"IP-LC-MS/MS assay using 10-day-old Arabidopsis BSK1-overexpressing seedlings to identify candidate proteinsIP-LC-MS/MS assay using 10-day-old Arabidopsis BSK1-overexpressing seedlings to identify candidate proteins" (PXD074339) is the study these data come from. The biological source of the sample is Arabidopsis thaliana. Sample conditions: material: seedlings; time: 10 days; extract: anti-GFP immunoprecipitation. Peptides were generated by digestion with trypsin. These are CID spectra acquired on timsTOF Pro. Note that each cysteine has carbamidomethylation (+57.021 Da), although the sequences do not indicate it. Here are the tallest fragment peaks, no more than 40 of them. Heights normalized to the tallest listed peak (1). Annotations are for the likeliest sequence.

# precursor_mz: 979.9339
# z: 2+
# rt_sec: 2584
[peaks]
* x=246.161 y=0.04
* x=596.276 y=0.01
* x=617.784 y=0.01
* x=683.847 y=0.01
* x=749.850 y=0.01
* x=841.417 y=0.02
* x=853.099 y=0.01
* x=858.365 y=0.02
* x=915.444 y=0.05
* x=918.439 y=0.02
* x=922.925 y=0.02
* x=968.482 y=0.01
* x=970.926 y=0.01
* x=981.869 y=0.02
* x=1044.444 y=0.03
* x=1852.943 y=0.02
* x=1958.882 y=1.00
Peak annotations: 915.444: y8 | 617.784: y11 2+ | 596.276: b5 | 1044.444: b9 | 970.926: parent-H2O 2+
Call: DYAFVEFGDPRDADDAR
Reliability: low, 60%
Competing matches: something unlisted [low, 40%]
Measured neutral mass: 1957.853 Da